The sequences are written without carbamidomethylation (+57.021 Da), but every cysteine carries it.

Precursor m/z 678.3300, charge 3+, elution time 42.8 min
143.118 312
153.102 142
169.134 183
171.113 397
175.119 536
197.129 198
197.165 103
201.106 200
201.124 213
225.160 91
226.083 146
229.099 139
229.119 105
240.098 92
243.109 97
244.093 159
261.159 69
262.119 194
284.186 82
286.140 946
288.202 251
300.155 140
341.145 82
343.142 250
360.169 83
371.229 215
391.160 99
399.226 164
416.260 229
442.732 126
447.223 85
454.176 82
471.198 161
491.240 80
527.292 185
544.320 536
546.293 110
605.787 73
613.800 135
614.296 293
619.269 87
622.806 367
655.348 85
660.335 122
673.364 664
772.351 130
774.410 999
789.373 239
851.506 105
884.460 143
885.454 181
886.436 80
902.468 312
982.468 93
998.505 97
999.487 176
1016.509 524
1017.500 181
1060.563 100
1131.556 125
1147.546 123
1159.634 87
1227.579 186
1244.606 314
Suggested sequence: VADLFNEPMNQTEQQLR
Confidence: 99%
Lower-ranked matches: n/a
PTMs: none | Precursor mass error: -0.1 ppm | Protein match: Cyclic nucleotide-binding domain protein (MXAN_6248, Q1CYZ6) | Residues: 269-285 | Protein's organism: Myxococcus xanthus | Order not shown by the fragments: V1-A2
Annotation: 175.119 = y1, 288.202 = y2, 416.260 = y3, 544.320 = y4, 673.364 = y5, 774.410 = y6, 902.468 = y7, 1016.509 = y8, 1147.546 = y9, 1244.606 = y10, 622.806 = y10++, 171.113 = b2, 286.140 = b3, 399.226 = b4, 546.293 = b5, 660.335 = b6, 789.373 = b7, 886.436 = b8, 527.292 = y4-NH3, 655.348 = y5-H2O, 884.460 = y7-H2O, 442.732 = y7-H2O++, 998.505 = y8-H2O, 999.487 = y8-NH3, 1227.579 = y10-NH3, 613.800 = y10-H2O++, 614.296 = y10-NH3++, 153.102 = b2-H2O, 772.351 = b7-NH3, 143.118 = a2, 371.229 = a4, 201.106 = internal PM-CO, 201.124 = internal DL-CO, 226.083 = internal NE-H2O, 229.099 = internal PM, 229.119 = internal DL, 243.109 = internal NQ, 244.093 = internal NE, 261.159 = internal LF, 262.119 = internal FN, 300.155 = internal ADL, 341.145 = internal NEP, 343.142 = internal PMN, 391.160 = internal FNE, 447.223 = internal ADLF, 471.198 = internal PMNQ

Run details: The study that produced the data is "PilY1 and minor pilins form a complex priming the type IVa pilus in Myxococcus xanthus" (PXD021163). Taxon: Myxococcus xanthus DK 1622. Sample details: strain: DK1622 derivative. The digest was prepared with trypsin. Spectra were acquired on Q Exactive.